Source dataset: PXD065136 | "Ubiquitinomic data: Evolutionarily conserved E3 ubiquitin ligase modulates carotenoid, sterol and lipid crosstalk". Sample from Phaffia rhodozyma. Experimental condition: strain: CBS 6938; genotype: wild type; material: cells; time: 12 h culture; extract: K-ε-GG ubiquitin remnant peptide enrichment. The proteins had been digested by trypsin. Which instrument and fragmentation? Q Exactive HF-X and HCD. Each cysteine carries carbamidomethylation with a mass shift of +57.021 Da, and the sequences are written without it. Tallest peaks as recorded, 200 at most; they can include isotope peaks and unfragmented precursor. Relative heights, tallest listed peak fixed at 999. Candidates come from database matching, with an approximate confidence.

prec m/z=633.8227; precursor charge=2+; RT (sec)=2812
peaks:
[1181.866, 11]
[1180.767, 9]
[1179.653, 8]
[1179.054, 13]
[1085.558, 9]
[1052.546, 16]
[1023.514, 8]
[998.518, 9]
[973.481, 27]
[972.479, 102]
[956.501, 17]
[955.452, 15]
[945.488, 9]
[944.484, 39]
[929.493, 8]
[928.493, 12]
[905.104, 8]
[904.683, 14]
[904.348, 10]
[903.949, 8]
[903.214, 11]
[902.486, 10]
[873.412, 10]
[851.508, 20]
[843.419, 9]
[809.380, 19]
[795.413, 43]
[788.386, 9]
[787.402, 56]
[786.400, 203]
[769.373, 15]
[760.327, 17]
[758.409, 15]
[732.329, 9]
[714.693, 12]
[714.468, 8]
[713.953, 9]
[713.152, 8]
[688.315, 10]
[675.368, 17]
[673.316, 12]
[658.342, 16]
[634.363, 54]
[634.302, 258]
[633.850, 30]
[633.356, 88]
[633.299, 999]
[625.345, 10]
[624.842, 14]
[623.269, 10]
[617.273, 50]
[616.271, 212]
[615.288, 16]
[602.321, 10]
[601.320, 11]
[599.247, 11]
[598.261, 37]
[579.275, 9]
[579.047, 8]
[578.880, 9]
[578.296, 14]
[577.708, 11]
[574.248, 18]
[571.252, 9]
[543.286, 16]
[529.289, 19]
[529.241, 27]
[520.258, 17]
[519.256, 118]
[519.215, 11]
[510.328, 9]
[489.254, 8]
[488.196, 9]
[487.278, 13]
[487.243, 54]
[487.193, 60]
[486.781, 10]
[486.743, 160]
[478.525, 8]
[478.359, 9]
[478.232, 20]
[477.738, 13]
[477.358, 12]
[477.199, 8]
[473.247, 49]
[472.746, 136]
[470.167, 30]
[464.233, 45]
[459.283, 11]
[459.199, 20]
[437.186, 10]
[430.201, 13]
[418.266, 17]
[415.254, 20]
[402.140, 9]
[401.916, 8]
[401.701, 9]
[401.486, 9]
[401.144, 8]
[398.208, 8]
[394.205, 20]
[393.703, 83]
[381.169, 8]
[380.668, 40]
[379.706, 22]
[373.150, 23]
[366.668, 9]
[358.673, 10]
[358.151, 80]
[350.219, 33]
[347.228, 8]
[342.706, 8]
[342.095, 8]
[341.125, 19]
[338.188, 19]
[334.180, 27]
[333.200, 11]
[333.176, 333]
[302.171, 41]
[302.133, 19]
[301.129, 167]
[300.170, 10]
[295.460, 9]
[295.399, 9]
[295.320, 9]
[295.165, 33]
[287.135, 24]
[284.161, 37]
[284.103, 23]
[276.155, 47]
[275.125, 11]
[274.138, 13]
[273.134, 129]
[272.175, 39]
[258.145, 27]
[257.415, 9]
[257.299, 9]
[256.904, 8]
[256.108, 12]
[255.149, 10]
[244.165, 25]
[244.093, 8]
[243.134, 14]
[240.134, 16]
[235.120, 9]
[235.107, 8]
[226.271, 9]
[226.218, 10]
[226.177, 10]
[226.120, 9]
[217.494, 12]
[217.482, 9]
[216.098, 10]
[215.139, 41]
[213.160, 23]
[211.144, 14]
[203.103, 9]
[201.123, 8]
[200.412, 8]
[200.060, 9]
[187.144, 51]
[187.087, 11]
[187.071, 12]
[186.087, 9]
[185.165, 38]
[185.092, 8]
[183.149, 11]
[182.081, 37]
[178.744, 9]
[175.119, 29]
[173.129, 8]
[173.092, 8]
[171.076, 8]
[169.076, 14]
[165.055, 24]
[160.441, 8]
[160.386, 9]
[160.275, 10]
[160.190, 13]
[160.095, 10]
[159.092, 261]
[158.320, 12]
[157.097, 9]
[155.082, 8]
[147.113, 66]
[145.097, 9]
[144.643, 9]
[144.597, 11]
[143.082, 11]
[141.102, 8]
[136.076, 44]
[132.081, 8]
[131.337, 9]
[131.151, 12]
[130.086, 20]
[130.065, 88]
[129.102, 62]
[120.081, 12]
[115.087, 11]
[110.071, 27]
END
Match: IVHHNGQWIY
Assignment confidence: 99%
Chemical formula: C60H83N17O14
Calculated mass: 1265.6305 Da
Precursor mass error: +0.2 ppm
Matched intensity: 22%
Protein: 40S ribosomal protein S25 (A0A0F7STQ1)
Location: 85-94
Measured neutral mass: 1265.631 Da
Stretches of unproven order: I1-V2
Ion assignments: {"110.071": "imm(H)", "136.076": "imm(Y)", "159.092": "imm(W)", "160.095": "imm(W) 13C", "182.081": "y(1)", "185.165": "a(2)", "213.160": "b(2)", "295.165": "y(2)", "350.219": "b(3)", "393.703": "b(7)(2+)", "394.205": "b(7)(2+) 13C", "437.186": "internal HNGQ", "459.283": "a(4)", "477.738": "b(8)-18(2+)", "478.232": "b(8)-17(2+)", "486.743": "b(8)(2+)", "487.243": "b(8)(2+) 13C", "487.278": "b(4)", "543.286": "b(9)(2+)", "601.320": "b(5)", "658.342": "b(6)", "758.409": "a(7)", "769.373": "b(7)-17", "786.400": "b(7)", "787.402": "b(7) 13C", "944.484": "a(8)", "945.488": "a(8) 13C", "955.452": "b(8)-17", "972.479": "b(8)", "973.481": "b(8) 13C", "1085.558": "b(9)"}